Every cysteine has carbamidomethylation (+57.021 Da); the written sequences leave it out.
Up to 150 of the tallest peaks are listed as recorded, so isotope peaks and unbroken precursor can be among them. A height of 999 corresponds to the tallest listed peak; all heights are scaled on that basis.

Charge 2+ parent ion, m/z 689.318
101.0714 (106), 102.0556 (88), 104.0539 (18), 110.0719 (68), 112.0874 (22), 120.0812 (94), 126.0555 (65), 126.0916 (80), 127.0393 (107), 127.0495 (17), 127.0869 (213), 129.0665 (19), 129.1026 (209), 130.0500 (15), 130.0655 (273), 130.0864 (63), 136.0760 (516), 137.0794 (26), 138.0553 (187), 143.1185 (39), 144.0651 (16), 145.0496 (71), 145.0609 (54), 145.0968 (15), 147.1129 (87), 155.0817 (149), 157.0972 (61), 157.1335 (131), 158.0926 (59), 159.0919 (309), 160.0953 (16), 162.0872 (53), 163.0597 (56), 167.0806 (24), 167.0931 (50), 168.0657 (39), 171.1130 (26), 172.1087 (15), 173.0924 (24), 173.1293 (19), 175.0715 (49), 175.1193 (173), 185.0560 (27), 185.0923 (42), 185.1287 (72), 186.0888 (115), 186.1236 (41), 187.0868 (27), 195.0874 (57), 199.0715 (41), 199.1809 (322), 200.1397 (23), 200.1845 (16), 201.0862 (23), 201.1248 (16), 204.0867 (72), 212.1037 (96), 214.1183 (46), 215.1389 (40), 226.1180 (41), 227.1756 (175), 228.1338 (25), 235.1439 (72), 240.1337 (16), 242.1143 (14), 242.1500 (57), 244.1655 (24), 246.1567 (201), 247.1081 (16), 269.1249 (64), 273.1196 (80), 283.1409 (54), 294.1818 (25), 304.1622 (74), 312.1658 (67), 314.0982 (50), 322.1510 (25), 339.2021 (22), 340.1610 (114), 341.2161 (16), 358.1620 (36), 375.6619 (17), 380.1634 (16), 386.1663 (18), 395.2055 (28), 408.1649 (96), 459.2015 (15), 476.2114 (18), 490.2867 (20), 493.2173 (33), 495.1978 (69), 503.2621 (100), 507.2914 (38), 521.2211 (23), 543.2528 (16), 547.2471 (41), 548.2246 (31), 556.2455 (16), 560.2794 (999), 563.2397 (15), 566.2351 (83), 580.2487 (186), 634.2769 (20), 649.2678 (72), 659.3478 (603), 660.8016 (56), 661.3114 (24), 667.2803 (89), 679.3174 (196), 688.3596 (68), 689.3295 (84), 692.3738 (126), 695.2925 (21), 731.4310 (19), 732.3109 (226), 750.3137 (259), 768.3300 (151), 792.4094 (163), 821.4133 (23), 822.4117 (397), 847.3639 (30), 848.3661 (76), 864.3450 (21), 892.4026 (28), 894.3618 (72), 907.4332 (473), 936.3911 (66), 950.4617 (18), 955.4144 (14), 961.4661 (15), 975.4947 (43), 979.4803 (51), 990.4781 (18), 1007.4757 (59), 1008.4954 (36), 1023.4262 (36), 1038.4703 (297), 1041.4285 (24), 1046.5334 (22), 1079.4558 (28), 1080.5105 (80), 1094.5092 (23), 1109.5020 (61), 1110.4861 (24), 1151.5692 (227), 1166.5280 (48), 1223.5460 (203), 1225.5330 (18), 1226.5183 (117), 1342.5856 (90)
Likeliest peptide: GPGGAMDLVSCGTR
Confidence in the match: firm, 99%
Alternatives: n/a
Mods: only the fixed ones
Calculated mass: 1376.6177 Da
Intensity explained: 23%
Bond coverage: 11 of 13
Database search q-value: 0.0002
Source protein: Succinyl-CoA:3-ketoacid-coenzyme A transferase (Tb11.02.0290, Q386P1)
Taxon: Trypanosoma brucei
Observed mass: 1376.621 Da
Peak identities: 104.05 (immonium M), 112.09 (immonium R-NH3), 127.09 (a2), 155.08 (b2), 158.09 (y1-NH3), 175.12 (y1), 186.09 (int. GGA), 212.10 (b3), 269.12 (b4), 283.14 (int. PGGA), 312.17 (a5), 322.15 (b5-H2O), 340.16 (b5), 493.22 (y4), 580.25 (y5), 660.80 (y13++), 661.31 (y6-H2O), 679.32 (y6), 792.41 (y7), 907.43 (y8), 1038.47 (y9), 1109.50 (y10), 1166.53 (y11), 1223.55 (y12)

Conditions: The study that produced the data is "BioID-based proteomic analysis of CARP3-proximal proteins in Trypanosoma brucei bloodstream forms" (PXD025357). Species sampled: Trypanosoma brucei. Experimental condition: material: cells; time: bloodstream form. The peptides come from proteins digested with trypsin. Data were collected on Q Exactive. The peak lists were processed by MaxQuant, which moves fragments of known charge to their 1+ m/z.